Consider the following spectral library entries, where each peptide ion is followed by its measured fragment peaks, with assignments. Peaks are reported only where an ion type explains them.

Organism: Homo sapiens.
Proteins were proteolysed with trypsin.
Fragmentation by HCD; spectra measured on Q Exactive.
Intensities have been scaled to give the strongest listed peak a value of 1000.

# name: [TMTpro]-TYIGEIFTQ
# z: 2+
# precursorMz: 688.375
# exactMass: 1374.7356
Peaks
m/z: 101.071 Int.: 80 (imm(Q))
m/z: 102.055 Int.: 151 (imm(E))
m/z: 120.081 Int.: 925 (imm(F))
m/z: 136.076 Int.: 104 (imm(Y))
m/z: 147.076 Int.: 604 (y1)
m/z: 187.071 Int.: 86 (GE internal)
m/z: 221.128 Int.: 74 (FT-CO internal)
m/z: 230.114 Int.: 79 (y2-H2O)
m/z: 231.098 Int.: 89 (y2-NH3)
m/z: 248.124 Int.: 402 (y2)
m/z: 249.123 Int.: 91 (FT internal)
m/z: 305.214 Int.: 131 (tag ion)
m/z: 377.182 Int.: 91 (y3-H2O)
m/z: 406.262 Int.: 233 (b1)
m/z: 541.330 Int.: 65 (a2)
m/z: 551.317 Int.: 107 (b2-H2O)
m/z: 569.325 Int.: 412 (b2)
m/z: 654.415 Int.: 79 (a3)
m/z: 682.410 Int.: 299 (b3)
m/z: 739.431 Int.: 364 (b4)
m/z: 840.479 Int.: 207 (a5)
m/z: 868.473 Int.: 1000 (b5)
m/z: 953.566 Int.: 69 (a6)
m/z: 981.558 Int.: 199 (b6)
Reliability: very high

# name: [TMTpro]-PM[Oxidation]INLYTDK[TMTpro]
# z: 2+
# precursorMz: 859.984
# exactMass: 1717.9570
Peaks
m/z: 136.076 Int.: 165 (imm(Y))
m/z: 305.214 Int.: 658 (tag ion)
m/z: 451.320 Int.: 1000 (y1)
m/z: 485.304 Int.: 359 (b2-CH4SO)
m/z: 549.303 Int.: 221 (b2)
m/z: 566.347 Int.: 265 (y2)
m/z: 598.388 Int.: 209 (b3-CH4SO)
m/z: 634.391 Int.: 135 (a3)
m/z: 662.389 Int.: 114 (b3)
m/z: 667.395 Int.: 430 (y3)
m/z: 712.431 Int.: 464 (b4-CH4SO)
m/z: 776.429 Int.: 190 (b4)
m/z: 825.514 Int.: 344 (b5-CH4SO)
m/z: 827.986 Int.: 531 (precursor-CH4SO^2)
m/z: 830.458 Int.: 373 (y4)
m/z: 889.513 Int.: 111 (b5)
m/z: 943.543 Int.: 173 (y5)
m/z: 988.576 Int.: 241 (b6-CH4SO)
m/z: 1057.585 Int.: 204 (y6)
m/z: 1204.658 Int.: 171 (b8-CH4SO)
Reliability: very high

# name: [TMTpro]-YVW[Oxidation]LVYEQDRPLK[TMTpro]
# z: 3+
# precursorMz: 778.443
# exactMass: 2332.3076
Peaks
m/z: 136.076 Int.: 626 (imm(Y))
m/z: 159.092 Int.: 126 (imm(W))
m/z: 305.214 Int.: 441 (tag ion)
m/z: 409.282 Int.: 175 (y4^2)
m/z: 440.283 Int.: 346 (a1)
m/z: 451.320 Int.: 533 (y1)
m/z: 468.278 Int.: 1000 (b1)
m/z: 539.351 Int.: 156 (a2)
m/z: 567.346 Int.: 591 (b2)
m/z: 661.458 Int.: 390 (y3)
m/z: 769.422 Int.: 302 (b3)
m/z: 800.532 Int.: 123 (y4-NH3)
m/z: 817.559 Int.: 183 (y4)
m/z: 874.987 Int.: 127 (y11-H2O^2)
m/z: 882.505 Int.: 256 (b4)
m/z: 1352.751 Int.: 226 (y8)
m/z: 1451.819 Int.: 185 (y9)
m/z: 1564.901 Int.: 125 (y10)
m/z: 1766.985 Int.: 147 (y11)
Reliability: high